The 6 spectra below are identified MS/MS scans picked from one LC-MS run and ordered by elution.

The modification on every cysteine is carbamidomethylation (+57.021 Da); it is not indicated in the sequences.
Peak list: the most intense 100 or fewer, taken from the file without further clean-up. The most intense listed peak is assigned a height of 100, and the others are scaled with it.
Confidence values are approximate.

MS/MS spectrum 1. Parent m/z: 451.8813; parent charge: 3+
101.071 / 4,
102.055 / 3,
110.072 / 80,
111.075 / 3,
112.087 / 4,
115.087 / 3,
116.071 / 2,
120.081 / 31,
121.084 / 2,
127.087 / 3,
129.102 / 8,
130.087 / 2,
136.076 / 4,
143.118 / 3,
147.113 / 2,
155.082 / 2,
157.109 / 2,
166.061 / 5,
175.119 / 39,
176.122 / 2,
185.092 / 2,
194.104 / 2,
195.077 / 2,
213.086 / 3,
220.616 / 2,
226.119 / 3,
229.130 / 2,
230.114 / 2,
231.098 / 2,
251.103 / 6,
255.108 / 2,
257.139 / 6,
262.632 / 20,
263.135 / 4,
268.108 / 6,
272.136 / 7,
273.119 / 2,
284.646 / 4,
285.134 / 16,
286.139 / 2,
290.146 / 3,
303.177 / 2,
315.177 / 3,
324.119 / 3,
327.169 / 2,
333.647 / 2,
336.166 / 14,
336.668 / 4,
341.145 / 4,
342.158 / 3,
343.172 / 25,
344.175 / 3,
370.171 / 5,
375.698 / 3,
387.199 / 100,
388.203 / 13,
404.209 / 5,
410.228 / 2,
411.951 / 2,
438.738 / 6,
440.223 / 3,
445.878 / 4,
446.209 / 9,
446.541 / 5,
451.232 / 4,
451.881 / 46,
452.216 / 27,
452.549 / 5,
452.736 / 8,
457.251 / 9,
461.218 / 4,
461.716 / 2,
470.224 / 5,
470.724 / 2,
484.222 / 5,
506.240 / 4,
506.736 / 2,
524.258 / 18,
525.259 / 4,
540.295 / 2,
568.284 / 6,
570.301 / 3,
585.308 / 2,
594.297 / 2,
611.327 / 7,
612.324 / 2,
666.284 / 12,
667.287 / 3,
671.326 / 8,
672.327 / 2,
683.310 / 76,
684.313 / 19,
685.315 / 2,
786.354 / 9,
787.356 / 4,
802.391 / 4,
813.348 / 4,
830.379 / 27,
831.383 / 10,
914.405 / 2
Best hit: RDAPQDFHPDR (firm)
Interpreted peaks: 175.119 [y1], 290.146 [y2], 387.199 [y3], 194.104 [y3++], 524.258 [y4], 262.632 [y4++], 671.326 [y5], 336.166 [y5++], 786.354 [y6], 914.405 [y7], 506.240 [y8++], 272.136 [b2], 343.172 [b3], 440.223 [b4], 220.616 [b4++], 568.284 [b5], 284.646 [b5++], 683.310 [b6], 342.158 [b6++], 830.379 [b7], 484.222 [b8++], 157.109 [y1-H2O], 273.119 [y2-NH3], 370.171 [y3-NH3], 255.108 [b2-NH3], 666.284 [b6-NH3], 333.647 [b6-NH3++], 813.348 [b7-NH3], 315.177 [a3], 445.878 [prec-H2O+++], 446.209 [prec-NH3+++], 451.881 [prec+++], 185.092 [int PD-CO], 213.086 [int PD], 226.119 [int PQ], 257.139 [int FH-CO], 285.134 [int FH], 341.145 [int PQD], 101.071 [Imm-Q], 110.072 [Imm-H], 112.087 [Imm-R-NH3], 120.081 [Imm-F], 111.075 [Imm-H isotope], 121.084 [Imm-F isotope], 176.122 [y1 isotope], 263.135 [y4++ isotope], 286.139 [int FH isotope], 336.668 [y5++ isotope], 344.175 [b3 isotope], 388.203 [y3 isotope], 446.541 [prec-NH3+++ isotope], 452.216 [prec+++ isotope], 452.549 [prec+++ 2nd isotope], 525.259 [y4 isotope], 667.287 [b6-NH3 isotope], 672.327 [y5 isotope], 684.313 [b6 isotope], 685.315 [b6 2nd isotope], 787.356 [y6 isotope], 831.383 [b7 isotope]

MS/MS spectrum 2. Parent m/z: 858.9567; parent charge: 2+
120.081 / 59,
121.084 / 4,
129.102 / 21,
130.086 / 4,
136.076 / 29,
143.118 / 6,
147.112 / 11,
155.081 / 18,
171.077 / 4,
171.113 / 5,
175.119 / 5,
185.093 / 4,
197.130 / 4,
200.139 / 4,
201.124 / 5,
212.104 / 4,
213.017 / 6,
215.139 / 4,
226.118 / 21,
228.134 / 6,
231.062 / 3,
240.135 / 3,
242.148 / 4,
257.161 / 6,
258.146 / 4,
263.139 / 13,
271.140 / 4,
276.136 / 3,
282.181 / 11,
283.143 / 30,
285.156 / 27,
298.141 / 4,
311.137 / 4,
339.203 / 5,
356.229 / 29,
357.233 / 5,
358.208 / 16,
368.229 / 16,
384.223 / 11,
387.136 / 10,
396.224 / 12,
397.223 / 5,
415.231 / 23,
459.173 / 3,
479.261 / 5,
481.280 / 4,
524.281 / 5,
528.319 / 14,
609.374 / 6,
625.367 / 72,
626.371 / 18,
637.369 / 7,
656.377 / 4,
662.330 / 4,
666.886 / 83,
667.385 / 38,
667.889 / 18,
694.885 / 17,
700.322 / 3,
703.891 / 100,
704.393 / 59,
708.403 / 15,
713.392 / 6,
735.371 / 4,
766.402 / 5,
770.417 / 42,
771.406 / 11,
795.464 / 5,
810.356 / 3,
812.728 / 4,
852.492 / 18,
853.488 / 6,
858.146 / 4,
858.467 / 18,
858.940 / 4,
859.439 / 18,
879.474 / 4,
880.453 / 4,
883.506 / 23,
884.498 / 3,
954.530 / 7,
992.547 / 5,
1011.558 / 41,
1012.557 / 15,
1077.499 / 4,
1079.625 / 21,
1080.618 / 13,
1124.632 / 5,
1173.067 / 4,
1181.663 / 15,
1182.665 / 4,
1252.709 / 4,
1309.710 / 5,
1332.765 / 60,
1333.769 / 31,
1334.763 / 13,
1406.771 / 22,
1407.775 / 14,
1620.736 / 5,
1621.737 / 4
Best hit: FYPGAGLGALGGGALGPGGK (firm)
Interpreted peaks: 147.112 [y1], 358.208 [y4], 415.231 [y5], 528.319 [y6], 656.377 [y8], 713.392 [y9], 770.417 [y10], 883.506 [y11], 954.530 [y12], 1011.558 [y13], 1124.632 [y14], 1181.663 [y15], 1252.709 [y16], 1309.710 [y17], 1406.771 [y18], 703.891 [y18++], 311.137 [b2], 129.102 [y1-H2O], 130.086 [y1-NH3], 283.143 [a2], 212.104 [int GPG], 226.118 [int PGA], 228.134 [int GLG], 242.148 [int AGL], 285.156 [int LGGG], 339.203 [int ALGP], 396.224 [int PGAGL], 120.081 [Imm-F], 136.076 [Imm-Y], 121.084 [Imm-F isotope], 397.223 [int PGAGL isotope], 704.393 [y18++ isotope], 1012.557 [y13 isotope], 1182.665 [y15 isotope], 1407.775 [y18 isotope]

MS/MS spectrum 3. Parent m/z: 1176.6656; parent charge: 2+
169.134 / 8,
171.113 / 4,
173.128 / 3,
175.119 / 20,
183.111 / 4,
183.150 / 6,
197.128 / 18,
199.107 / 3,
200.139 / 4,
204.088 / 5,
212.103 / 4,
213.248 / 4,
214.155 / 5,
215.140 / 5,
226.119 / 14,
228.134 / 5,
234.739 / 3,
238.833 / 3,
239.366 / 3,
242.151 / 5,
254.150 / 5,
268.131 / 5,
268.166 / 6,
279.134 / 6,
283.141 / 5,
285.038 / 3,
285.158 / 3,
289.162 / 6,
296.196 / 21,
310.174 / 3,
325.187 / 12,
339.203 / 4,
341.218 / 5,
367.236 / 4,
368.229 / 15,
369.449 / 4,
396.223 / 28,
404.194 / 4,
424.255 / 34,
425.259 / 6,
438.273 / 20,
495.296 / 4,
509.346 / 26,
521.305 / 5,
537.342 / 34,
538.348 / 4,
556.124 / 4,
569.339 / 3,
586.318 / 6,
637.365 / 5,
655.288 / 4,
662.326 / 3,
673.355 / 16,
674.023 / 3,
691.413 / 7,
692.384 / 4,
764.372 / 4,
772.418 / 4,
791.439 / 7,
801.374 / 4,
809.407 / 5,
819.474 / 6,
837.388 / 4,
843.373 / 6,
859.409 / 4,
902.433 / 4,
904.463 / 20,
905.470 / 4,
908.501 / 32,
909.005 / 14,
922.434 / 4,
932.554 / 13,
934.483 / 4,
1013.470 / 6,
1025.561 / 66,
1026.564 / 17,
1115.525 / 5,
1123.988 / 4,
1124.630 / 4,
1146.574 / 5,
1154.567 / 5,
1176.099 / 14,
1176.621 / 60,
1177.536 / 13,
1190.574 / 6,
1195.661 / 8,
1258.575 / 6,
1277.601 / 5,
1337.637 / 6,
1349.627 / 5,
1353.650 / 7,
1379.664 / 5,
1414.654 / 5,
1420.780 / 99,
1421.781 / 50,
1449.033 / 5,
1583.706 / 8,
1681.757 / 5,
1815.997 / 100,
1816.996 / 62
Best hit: AGIPVVPGAGIPGAAVPGVVSPEAAAK (firm)
Interpreted peaks: 586.318 [y6], 673.355 [y7], 772.418 [y8], 1025.561 [y11], 1124.630 [y12], 1195.661 [y13], 1420.780 [y16], 1815.997 [y21], 908.501 [y21++], 242.151 [b3], 339.203 [b4], 438.273 [b5], 537.342 [b6], 691.413 [b8], 819.474 [b10], 932.554 [b11], 200.139 [y2-H2O], 214.155 [a3], 509.346 [a6], 169.134 [int PV-CO], 171.113 [int GI], 197.128 [int PV], 226.119 [int PGA], 254.150 [int VPG], 268.166 [int GIP], 283.141 [int PGAG], 296.196 [int PVV], 325.187 [int VPGA], 367.236 [int GIPV], 396.223 [int PGAGI], 521.305 [int PVVPGA], 538.348 [b6 isotope], 909.005 [y21++ isotope], 1026.564 [y11 isotope], 1421.781 [y16 isotope], 1816.996 [y21 isotope]

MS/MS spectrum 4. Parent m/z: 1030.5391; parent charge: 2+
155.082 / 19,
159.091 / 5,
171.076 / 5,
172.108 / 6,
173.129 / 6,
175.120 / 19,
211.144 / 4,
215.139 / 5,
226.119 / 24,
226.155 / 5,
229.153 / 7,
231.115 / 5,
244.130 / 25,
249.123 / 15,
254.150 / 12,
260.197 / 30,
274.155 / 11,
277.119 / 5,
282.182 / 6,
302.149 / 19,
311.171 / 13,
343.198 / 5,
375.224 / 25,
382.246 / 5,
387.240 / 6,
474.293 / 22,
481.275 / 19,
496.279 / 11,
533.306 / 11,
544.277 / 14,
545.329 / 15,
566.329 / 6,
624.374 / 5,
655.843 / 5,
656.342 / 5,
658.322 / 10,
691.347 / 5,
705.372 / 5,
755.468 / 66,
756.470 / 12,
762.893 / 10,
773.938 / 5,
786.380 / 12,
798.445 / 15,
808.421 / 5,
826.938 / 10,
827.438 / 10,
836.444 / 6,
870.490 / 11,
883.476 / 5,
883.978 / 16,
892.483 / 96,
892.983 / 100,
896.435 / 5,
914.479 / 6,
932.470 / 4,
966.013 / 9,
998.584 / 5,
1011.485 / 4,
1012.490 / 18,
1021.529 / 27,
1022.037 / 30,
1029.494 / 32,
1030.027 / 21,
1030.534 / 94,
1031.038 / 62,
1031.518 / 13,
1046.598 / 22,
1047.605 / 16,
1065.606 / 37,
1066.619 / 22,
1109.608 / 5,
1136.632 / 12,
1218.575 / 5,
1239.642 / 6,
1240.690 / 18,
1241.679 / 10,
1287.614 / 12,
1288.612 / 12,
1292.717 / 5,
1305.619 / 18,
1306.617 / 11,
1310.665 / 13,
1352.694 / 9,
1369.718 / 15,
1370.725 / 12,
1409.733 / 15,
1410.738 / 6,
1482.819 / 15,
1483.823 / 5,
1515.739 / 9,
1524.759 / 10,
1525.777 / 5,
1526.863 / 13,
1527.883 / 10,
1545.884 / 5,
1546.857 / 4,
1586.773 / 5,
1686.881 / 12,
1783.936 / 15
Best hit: EFPGFLENQKDPLAVDKI (firm)
Interpreted peaks: 260.197 [y2], 375.224 [y3], 474.293 [y4], 545.329 [y5], 755.468 [y7], 870.490 [y8], 998.584 [y9], 1240.690 [y11], 1369.718 [y12], 1482.819 [y13], 1686.881 [y15], 1783.936 [y16], 892.483 [y16++], 966.013 [y17++], 277.119 [b2], 691.347 [b6], 1305.619 [b11], 1515.739 [b13], 1586.773 [b14], 1109.608 [y10-NH3], 1352.694 [y12-NH3], 883.476 [y16-H2O++], 883.978 [y16-NH3++], 1287.614 [b11-H2O], 249.123 [a2], 1021.529 [prec-H2O++], 1030.534 [prec++], 155.082 [int PG], 211.144 [int PL], 244.130 [int KD], 282.182 [int PLA], 302.149 [int FPG], 343.198 [int VDK], 496.279 [int PLAVD], 544.277 [int PGFLE], 624.374 [int PLAVDK], 658.322 [int PGFLEN], 756.470 [y7 isotope], 892.983 [y16++ isotope], 1022.037 [prec-H2O++ isotope], 1031.038 [prec++ isotope], 1288.612 [b11-H2O isotope], 1306.617 [b11 isotope], 1370.725 [y12 isotope], 1483.823 [y13 isotope]

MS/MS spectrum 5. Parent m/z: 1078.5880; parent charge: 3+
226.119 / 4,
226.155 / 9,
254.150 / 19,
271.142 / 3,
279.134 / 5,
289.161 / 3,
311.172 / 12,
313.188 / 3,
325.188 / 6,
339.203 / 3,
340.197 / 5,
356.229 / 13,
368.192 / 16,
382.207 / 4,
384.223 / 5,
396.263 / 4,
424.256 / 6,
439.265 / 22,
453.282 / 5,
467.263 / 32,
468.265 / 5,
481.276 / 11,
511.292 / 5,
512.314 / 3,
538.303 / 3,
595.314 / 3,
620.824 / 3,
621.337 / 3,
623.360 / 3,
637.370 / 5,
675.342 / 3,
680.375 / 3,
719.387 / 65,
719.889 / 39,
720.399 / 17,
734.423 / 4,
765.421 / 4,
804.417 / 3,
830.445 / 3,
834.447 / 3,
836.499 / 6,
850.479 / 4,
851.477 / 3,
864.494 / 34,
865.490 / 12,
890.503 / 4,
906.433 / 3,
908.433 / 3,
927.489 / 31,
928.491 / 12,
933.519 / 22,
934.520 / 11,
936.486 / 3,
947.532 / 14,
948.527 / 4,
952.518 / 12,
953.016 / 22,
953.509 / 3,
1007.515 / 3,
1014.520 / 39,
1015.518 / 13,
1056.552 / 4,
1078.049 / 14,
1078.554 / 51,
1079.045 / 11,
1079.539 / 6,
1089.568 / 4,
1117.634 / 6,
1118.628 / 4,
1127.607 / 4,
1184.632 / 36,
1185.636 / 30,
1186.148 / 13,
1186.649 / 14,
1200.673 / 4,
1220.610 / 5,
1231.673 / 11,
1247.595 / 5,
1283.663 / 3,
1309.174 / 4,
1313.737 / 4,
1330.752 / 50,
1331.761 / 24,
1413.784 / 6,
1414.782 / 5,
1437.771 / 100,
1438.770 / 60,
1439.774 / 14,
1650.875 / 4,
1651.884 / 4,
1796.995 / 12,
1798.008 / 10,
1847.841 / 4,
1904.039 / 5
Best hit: GVGGIPGVAGVPGVGGVPGVGGVPGVGISPEAQAAAAAK (good)
Interpreted peaks: 830.445 [y9], 927.489 [y10], 1014.520 [y11], 1127.607 [y12], 1184.632 [y13], 1437.771 [y16], 719.387 [y16++], 1650.875 [y19], 1904.039 [y22], 952.518 [y22++], 271.142 [b4], 384.223 [b5], 481.276 [b6], 538.303 [b7], 637.370 [b8], 765.421 [b10], 864.494 [b11], 1117.634 [b14], 1231.673 [b16], 1330.752 [b17], 1796.995 [b23], 356.229 [a5], 453.282 [a6], 836.499 [a11], 254.150 [int PGV], 311.172 [int GVPG], 313.188 [int VGGV], 325.188 [int GGIP], 368.192 [int PGVGG], 382.207 [int PGVAG], 424.256 [int PGVGI], 467.263 [int PGVGGV], 511.292 [int PGVGIS], 468.265 [int PGVGGV isotope], 719.889 [y16++ isotope], 865.490 [b11 isotope], 928.491 [y10 isotope], 953.016 [y22++ isotope], 953.509 [y22++ 2nd isotope], 1015.518 [y11 isotope], 1118.628 [b14 isotope], 1185.636 [y13 isotope], 1186.649 [y13 2nd isotope], 1331.761 [b17 isotope], 1438.770 [y16 isotope], 1439.774 [y16 2nd isotope], 1651.884 [y19 isotope], 1798.008 [b23 isotope]

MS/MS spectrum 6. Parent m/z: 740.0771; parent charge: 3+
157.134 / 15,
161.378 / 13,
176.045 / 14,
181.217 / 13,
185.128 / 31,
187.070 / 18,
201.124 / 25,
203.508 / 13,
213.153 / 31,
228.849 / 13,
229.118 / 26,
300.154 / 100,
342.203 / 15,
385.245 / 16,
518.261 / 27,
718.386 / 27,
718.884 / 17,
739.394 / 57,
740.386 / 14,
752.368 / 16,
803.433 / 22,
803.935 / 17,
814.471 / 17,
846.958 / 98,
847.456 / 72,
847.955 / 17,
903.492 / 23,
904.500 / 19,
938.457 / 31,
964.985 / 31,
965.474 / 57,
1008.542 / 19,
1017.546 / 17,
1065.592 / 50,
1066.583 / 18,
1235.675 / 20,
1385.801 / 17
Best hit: ALDLLSGLAEGLGGHVEQLVAR (good)
Interpreted peaks: 814.471 [y7], 1008.542 [y9], 1065.592 [y10], 1235.675 [y12], 718.386 [y14++], 803.433 [y16++], 846.958 [y17++], 903.492 [y18++], 1017.546 [y20++], 185.128 [b2], 300.154 [b3], 157.134 [a2], 187.070 [int EG], 201.124 [int LS], 229.118 [int LD], 342.203 [int LDL], 718.884 [y14++ isotope], 803.935 [y16++ isotope], 847.456 [y17++ isotope], 847.955 [y17++ 2nd isotope]

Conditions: In terms of species, the sample is from Homo sapiens. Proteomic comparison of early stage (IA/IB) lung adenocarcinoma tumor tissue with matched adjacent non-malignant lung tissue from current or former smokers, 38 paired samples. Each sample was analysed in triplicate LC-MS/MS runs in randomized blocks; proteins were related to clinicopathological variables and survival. Sample details: material: lung tissue; clinical group: adjacent non-malignant lung tissue; method: nanoLC-MS/MS, Q Exactive Plus, data-dependent, label-free. Frag. method: HCD.